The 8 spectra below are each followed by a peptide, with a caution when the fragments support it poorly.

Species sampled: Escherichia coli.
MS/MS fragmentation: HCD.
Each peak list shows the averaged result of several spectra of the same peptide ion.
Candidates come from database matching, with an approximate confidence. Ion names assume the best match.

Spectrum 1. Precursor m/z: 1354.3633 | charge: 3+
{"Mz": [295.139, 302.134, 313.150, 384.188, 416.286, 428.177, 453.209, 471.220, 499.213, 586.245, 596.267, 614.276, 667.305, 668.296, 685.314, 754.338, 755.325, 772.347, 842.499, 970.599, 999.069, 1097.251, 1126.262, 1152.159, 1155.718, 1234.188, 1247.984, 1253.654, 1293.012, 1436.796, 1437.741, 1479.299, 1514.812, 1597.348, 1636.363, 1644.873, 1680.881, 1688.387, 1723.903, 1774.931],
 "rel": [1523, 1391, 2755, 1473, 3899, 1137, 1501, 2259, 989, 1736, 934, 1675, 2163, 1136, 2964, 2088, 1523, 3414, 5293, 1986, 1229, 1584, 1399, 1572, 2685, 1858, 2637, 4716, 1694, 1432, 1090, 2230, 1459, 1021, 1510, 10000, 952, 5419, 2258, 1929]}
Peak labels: y30++ = 1644.873, y31++ = 1688.387, y8+ = 842.499, y4+ = 416.286, y11+ = 1155.718, y32++ = 1723.903, y27++ = 1479.299, y9+ = 970.599, y22++ = 1152.159, b8-H2O+ = 755.325, y30-NH3++ = 1636.363, y28++ = 1514.812, b3+ = 302.134, b7-H2O+ = 668.296
Putative peptide: SVDPN(deam)TASPYASYLQYGHIAGIDEILEGKKPITDLGVK
Match confidence: 80%
Close rivals: SVDPNTASPYASYLQ(deam)YGHIAGIDEILEGKKPITDLGVK - 10%
Source protein: Periplasmic oligopeptide-binding protein OppA (oppA, P23843)

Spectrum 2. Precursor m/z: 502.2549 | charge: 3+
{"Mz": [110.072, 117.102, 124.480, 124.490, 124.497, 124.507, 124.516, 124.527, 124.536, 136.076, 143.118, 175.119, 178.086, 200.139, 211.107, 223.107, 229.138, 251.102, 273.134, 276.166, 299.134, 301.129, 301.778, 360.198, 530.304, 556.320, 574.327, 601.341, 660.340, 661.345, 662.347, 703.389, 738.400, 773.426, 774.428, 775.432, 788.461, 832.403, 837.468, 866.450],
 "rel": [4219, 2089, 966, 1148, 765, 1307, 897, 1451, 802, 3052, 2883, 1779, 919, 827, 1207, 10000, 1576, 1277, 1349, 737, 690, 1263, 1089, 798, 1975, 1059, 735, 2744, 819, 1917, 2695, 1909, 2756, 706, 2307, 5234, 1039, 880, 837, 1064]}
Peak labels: a2+ = 223.107, imm. H = 110.072, imm. Y = 136.076, y8+ = 738.400, y7+ = 601.341, y6+ = 530.304, y1+ = 175.119, b2+ = 251.102, y9+ = 837.468, y4+ = 360.198
Putative peptide: SYTGSATVHAGLGGAR
Match confidence: 90%
Source protein: Ribosomal RNA large subunit methyltransferase K/L (rlmL, P75864)

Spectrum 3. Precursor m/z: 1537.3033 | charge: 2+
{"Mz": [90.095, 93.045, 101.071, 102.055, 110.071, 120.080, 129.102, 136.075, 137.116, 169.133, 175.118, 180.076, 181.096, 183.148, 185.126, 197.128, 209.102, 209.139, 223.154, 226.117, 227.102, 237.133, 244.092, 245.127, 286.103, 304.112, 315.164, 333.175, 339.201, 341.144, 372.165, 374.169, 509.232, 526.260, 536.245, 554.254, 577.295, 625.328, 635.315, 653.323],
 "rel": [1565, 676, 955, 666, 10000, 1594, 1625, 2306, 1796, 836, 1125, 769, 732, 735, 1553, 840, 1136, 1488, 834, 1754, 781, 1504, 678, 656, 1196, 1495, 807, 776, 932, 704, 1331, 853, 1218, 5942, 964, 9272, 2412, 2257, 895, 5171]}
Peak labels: imm. H = 110.071, b5+ = 554.254, a5+ = 526.260, b6+ = 653.323, y5+ = 577.295, a6+ = 625.328, internal-PQ = 226.117, y1-H2O+ = 129.102, imm. F = 120.080, internal-LA = 185.126, internal-HV = 237.133, b3+ = 304.112, internal-HV-CO = 209.139, b3-H2O+ = 286.103, b5-H2O+ = 536.245, imm. Q = 101.071, internal-PQL = 339.201, b6-H2O+ = 635.315, internal-PFE = 374.169, internal-VP = 197.128, internal-VP-CO = 169.133, y3-H2O+ = 315.164, y3+ = 333.175, imm. E = 102.055, internal-PF = 245.127
Putative peptide: SSELHVPSSPQLITTPTLWHLATPFEGK
Match confidence: 60%

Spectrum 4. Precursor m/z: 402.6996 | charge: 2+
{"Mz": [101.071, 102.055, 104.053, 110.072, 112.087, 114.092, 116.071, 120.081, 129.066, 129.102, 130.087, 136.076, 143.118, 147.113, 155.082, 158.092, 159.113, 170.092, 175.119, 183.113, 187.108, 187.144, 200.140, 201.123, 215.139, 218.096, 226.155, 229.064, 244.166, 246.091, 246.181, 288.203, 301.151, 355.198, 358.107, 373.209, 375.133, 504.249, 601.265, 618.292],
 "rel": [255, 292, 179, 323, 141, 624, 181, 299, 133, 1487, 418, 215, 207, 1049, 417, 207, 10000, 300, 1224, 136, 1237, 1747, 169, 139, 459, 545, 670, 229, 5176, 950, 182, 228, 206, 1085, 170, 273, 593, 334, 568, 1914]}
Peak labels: a2+ = 159.113, y2+ = 244.166, y5+ = 618.292, y1-H2O+ = 129.102, b2+ = 187.108, y3-H2O+ = 355.198, y1+ = 147.113, internal-NM = 246.091, y2-H2O+ = 226.155, internal-NME = 375.133, y5-NH3+ = 601.265, internal-NM-CO = 218.096, y1-NH3+ = 130.087, y4+ = 504.249, imm. E = 102.055, y3+ = 373.209, b3+ = 301.151, imm. M = 104.053
Putative peptide: SVNMEPK
Match confidence: 99%
Source protein: Succinate dehydrogenase flavoprotein subunit (sdhA, P0AC41)

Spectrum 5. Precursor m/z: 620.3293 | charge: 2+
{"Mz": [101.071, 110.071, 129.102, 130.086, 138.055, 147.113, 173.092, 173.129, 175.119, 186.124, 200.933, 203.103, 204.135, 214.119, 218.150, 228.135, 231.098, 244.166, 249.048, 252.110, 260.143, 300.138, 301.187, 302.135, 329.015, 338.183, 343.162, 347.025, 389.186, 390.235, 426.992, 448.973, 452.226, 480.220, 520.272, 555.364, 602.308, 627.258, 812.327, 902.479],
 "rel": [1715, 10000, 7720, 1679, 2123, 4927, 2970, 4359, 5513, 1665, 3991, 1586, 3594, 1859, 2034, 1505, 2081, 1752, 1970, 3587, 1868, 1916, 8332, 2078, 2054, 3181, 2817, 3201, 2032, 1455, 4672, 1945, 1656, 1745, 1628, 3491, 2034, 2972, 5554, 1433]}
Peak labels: imm. H = 110.071, y3+ = 301.187, y1-H2O+ = 129.102, y1+ = 147.113, a2+ = 173.129, y2+ = 204.135, b3+ = 338.183, internal-NVE = 343.162, internal-EMK = 389.186, internal-HNVE = 480.220, y1-NH3+ = 130.086, y2-H2O+ = 186.124, b4+ = 452.226, y9++ = 520.272, y8+ = 902.479
Putative peptide: TVHNVEMKPGK
Match confidence: 99%
Source protein: Large ribosomal subunit protein uL2 (rplB, P60422)

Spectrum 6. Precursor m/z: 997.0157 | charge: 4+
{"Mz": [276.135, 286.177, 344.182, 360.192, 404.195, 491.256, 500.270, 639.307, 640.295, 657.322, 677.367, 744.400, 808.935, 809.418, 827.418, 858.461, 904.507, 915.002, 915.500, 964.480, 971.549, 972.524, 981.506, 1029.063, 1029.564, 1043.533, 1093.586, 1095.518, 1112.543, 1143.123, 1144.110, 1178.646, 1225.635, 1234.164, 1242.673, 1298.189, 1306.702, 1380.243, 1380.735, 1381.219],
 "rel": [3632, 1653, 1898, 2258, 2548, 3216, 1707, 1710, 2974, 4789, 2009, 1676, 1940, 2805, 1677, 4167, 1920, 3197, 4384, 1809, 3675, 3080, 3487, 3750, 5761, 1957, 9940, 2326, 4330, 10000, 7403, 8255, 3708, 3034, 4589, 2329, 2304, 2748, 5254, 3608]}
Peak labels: y21++ = 1143.123, y20++ = 1093.586, y22++ = 1178.646, y19++ iso1 = 1029.564, y25++ = 1380.735, b6+ = 657.322, y23++ = 1242.673, y17++ iso1 = 915.500, b10+ = 1112.543, y16++ = 858.461, y19++ = 1029.063, b11+ = 1225.635, y18++ = 971.549, y25++ iso1 = 1381.219, b9+ = 981.506, y17++ = 915.002, y23-NH3++ = 1234.164, b6-NH3+ = 640.295, y24-H2O++ = 1298.189, b10-NH3+ = 1095.518, y6+ = 677.367, y15++ = 808.935, y9+ = 904.507, b9-NH3+ = 964.480, b6-H2O+ = 639.307, y14++ = 744.400, b3+ = 286.177
Putative peptide: TALENQPNLMIFQ(deam)QAVEDLIVENDRVVGAVTQMGLK
Match confidence: 65%
Close rivals: TALENQPN(deam)LMIFQQAVEDLIVENDRVVGAVTQMGLK - 15%; TALENQPNLMIFQQ(deam)AVEDLIVENDRVVGAVTQMGLK - 10%
Source protein: tRNA uridine 5-carboxymethylaminomethyl modification enzyme MnmG (mnmG, P0A6U3)

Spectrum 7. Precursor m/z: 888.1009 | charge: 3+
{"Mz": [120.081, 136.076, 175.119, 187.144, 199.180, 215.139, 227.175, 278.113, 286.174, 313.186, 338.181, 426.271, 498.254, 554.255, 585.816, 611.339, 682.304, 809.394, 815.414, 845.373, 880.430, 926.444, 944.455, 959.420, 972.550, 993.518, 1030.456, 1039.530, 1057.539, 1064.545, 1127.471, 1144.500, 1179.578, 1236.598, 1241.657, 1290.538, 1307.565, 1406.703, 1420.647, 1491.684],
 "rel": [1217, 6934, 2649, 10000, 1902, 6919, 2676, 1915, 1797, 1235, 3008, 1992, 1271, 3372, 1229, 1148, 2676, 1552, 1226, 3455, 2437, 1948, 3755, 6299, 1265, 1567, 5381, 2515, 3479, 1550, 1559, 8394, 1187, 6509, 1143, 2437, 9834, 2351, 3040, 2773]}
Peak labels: a2+ = 187.144, imm. Y = 136.076, b2+ = 215.139, y7+ = 959.420, y8+ = 1030.456, b9+ = 944.455, b10+ = 1057.539, y6+ = 845.373, y4+ = 554.255, y2+ = 338.181, internal-LL = 227.175, y1+ = 175.119, b10-H2O+ = 1039.530, y10-H2O+ = 1290.538, b9-H2O+ = 926.444, internal-NY = 278.113, internal-LL-CO = 199.180, b3+ = 286.174, y9-H2O+ = 1127.471, b5-H2O+ = 498.254, b8+ = 815.414, b6-H2O+ = 611.339, b12+ = 1241.657
Putative peptide: TLATELADELLAIYN(deam)ANYQSEYR
Match confidence: 99%
Source protein: Aminopeptidase N (pepN, P04825)

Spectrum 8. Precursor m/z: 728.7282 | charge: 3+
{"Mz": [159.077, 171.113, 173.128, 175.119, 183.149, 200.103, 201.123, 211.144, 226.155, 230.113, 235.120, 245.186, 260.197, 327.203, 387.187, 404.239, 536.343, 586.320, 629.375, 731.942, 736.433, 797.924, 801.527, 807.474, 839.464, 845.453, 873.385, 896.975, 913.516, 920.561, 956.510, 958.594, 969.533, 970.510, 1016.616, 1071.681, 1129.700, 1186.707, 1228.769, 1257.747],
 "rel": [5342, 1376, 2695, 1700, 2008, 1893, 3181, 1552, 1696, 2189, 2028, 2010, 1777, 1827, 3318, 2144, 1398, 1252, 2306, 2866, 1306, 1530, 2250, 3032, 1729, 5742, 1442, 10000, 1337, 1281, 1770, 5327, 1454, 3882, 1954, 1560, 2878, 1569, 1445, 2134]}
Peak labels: b2+ = 159.077, y10+ = 1129.700, y13++ = 731.942, y7+ = 801.527, b3+ = 230.113, y9+ = 1016.616, internal-VIN = 327.203, y2+ = 260.197, y17-NH3++ = 969.533, y11+ = 1228.769, y16++ = 913.516
Putative peptide: TGAQ(deam)EYAPHVINTPLAFLIK
Match confidence: 90%
Source protein: Penicillin-binding protein 1A (mrcA, P02918)